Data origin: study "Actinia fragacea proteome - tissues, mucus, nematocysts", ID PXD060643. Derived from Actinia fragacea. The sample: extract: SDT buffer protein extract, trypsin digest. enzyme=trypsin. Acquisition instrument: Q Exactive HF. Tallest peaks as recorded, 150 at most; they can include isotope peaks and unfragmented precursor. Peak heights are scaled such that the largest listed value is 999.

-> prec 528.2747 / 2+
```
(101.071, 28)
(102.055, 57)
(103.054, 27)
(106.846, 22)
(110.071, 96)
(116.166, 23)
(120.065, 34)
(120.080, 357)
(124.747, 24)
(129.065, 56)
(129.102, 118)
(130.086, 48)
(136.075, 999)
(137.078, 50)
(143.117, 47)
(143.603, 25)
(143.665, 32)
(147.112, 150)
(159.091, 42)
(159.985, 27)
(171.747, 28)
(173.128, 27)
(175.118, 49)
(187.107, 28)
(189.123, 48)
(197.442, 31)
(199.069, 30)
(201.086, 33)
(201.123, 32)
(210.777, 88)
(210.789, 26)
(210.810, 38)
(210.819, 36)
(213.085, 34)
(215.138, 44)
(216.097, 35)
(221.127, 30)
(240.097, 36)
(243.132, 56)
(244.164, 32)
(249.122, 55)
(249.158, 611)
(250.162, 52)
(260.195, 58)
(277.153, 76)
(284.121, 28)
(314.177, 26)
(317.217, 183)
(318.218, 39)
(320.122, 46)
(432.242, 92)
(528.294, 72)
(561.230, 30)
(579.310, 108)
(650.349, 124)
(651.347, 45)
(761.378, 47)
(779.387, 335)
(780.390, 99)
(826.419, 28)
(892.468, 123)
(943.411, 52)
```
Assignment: YLEAFDGLK
Assignment confidence: very strong
Other contenders: none in contention
Elemental formula: C50H74N10O15
Monoisotopic mass: 1054.5335 Da
Share of listed intensity explained: 74%
Backbone bonds with an ion: 8 of 8
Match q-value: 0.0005
Precursor neutral mass: 1054.535 Da
Termini: one end was not made by the enzyme
Order not shown by the fragments: none
Matched peaks:
102.055 → Imm-E
120.080 → Imm-F
129.102 → y1-H2O+
130.086 → y1-NH3+
136.075 → Imm-Y
137.078 → Imm-Y isotope
147.112 → y1+
201.086 → int EA
215.138 → int LE-CO
243.132 → int LE
249.158 → a2+
250.162 → a2+ isotope
260.195 → y2+
277.153 → b2+
317.217 → y3+
318.218 → y3+ isotope
320.122 → int FDG
432.242 → y4+
579.310 → y5+
650.349 → y6+
651.347 → y6+ isotope
761.378 → y7-H2O+
779.387 → y7+
780.390 → y7+ isotope
892.468 → y8+